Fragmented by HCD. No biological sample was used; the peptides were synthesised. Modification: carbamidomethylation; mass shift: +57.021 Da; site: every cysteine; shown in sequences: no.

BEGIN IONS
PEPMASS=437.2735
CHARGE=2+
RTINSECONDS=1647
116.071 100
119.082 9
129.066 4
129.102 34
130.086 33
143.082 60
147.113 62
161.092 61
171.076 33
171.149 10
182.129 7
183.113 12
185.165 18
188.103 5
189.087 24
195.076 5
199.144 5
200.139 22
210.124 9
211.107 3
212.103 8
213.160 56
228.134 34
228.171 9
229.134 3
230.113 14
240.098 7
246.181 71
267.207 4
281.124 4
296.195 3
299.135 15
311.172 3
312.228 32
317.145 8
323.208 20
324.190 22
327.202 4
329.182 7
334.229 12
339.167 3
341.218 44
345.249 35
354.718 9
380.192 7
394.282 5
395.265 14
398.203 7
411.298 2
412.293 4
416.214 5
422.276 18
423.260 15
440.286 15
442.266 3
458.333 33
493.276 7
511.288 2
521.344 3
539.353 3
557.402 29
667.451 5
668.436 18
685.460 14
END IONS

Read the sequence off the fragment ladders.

For the precursor at m/z 437.2735 in charge state 2+, the neutral mass is 872.532 Da.

y-ion series, C-terminus onward, starting at 19.018 (water plus a proton):
y1 147.113: +128.095 = K
y2 246.181: +99.068 = V
y3 345.249: +99.068 = V
y4 458.333: +113.084 = L/I
y5 557.402: +99.069 = V
y6 685.460: +128.058 = Q
Subtract the last y ion from the whole peptide (MH+): 188.08 = a mass that would fit G + M, or S + T

Here is the b series, read from the N-terminus and starting from a proton (1.007):
b2 189.087: +188.080 = a mass that would fit G + M, or S + T
b3 317.145: +128.058 = Q
b4 416.214: +99.069 = V

Putting the steps together: <188.080>QVLVVK. This is not a full sequence. Each L may be isoleucine.

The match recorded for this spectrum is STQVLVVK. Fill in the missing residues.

The gap of 188.080 is ST, calculated 188.080.
The whole peptide comes to 872.533 Da, against 872.532 measured.

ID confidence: firm
Annotated peaks:
- 147.113: y1 +K
- 246.181: y2 +V
- 345.249: y3 +V
- 458.333: y4 +L
- 557.402: y5 +V
- 685.460: y6 +Q
- 189.087: b2 +ST
- 317.145: b3 +Q
- 416.214: b4 +V
- 129.102: y1-H2O
- 130.086: y1-NH3
- 228.171: y2-H2O
- 668.436: y6-NH3
- 171.076: b2-H2O
- 299.135: b3-H2O
- 398.203: b4-H2O
- 511.288: b5-H2O
- 161.092: a2
- 311.172: internal TQV-H2O
- 312.228: internal VLV
- 329.182: internal TQV
- 341.218: internal QVL
- 411.298: internal VLVV
- 440.286: internal QVLV
- 442.266: internal TQVL